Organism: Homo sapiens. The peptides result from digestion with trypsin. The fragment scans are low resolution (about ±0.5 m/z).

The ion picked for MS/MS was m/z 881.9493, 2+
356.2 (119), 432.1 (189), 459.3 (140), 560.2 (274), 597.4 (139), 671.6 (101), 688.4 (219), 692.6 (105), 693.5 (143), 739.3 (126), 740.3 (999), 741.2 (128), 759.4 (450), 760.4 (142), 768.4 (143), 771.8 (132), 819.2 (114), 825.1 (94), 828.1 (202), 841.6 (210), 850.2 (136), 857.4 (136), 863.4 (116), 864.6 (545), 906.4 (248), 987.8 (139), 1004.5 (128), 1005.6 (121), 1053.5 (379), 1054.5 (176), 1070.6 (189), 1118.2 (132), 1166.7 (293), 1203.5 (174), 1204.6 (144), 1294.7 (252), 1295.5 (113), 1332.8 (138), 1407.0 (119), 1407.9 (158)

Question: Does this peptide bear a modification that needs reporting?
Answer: Yes, it is modified: oxidation on M8.

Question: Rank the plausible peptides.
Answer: NLQLQLFM(+15.99)AQQEQR - very high, 99%

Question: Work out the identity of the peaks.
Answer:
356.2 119 b3
432.1 189 unknown
459.3 140 unknown
560.2 274 y4
597.4 139 b5
671.6 101 unknown
688.4 219 y5
692.6 105 unknown
693.5 143 b6-17
739.3 126 unknown
740.3 999 unknown
741.2 128 unknown
759.4 450 y6
760.4 142 y6 isotope
768.4 143 y12^2
771.8 132 unknown
819.2 114 unknown
825.1 94 y13^2
828.1 202 unknown
841.6 210 unknown
850.2 136 unknown
857.4 136 b7
863.4 116 unknown
864.6 545 unknown
906.4 248 y7
987.8 139 unknown
1004.5 128 b8
1005.6 121 unknown
1053.5 379 y8
1054.5 176 y8 isotope
1070.6 189 unknown
1118.2 132 unknown
1166.7 293 y9
1203.5 174 b10
1204.6 144 b10 isotope
1294.7 252 y10
1295.5 113 unknown
1332.8 138 unknown
1407.0 119 unknown
1407.9 158 unknown